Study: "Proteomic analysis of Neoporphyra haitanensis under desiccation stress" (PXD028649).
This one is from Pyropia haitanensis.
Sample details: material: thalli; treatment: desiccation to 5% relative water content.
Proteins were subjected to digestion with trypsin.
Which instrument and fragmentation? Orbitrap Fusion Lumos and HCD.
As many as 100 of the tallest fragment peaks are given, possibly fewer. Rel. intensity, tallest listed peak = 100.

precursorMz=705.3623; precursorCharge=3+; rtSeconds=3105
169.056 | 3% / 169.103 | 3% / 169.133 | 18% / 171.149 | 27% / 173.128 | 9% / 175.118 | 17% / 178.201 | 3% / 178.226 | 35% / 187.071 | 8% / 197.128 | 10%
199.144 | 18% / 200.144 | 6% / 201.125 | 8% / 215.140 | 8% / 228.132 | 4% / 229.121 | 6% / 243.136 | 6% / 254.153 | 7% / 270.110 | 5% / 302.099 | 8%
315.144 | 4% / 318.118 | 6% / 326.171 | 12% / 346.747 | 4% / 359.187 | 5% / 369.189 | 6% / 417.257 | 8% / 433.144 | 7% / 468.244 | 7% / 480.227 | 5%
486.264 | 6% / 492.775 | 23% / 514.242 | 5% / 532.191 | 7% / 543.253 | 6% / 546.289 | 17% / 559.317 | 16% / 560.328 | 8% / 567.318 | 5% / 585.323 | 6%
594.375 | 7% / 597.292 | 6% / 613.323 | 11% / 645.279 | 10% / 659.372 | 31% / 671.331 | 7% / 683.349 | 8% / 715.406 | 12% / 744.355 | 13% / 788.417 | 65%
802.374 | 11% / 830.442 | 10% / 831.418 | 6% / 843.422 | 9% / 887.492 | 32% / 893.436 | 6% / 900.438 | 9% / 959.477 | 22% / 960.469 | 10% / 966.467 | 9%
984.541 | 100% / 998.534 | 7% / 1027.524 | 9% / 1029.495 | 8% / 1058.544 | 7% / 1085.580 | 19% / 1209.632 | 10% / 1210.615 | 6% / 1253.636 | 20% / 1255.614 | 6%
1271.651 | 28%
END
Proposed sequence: unidentified
Precursor neutral mass: 2113.065 Da